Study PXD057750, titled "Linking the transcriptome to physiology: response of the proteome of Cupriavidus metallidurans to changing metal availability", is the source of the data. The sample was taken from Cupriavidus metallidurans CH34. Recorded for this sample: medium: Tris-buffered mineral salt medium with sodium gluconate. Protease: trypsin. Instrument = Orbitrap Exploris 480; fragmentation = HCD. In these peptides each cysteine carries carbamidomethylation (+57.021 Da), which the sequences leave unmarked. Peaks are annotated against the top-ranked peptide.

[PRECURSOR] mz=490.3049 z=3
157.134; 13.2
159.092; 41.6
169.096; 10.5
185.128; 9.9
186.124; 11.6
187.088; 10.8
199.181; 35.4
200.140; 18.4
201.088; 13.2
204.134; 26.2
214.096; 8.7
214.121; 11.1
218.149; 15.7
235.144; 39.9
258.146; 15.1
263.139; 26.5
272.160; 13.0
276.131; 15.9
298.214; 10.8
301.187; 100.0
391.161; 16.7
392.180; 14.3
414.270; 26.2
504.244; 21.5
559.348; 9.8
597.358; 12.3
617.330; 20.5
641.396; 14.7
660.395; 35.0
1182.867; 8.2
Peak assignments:
- 157.134: a2
- 185.128: b2
- 258.146: y2-H2O
- 298.214: b3
- 559.348: y5
- 597.358: b6
- 660.395: y6
Sequence: IALIEGIVTGLIEK, probable
Molecular formula: C68H121N15O20; Monoisotopic mass: 1467.8912 Da; Intensity explained: 17%; Bond coverage: 5 of 13; Organism: Cupriavidus metallidurans; Observed mass: 1467.893 Da; Stretches of unproven order: I1-A2, I4-G6, I7-V8, G10-K14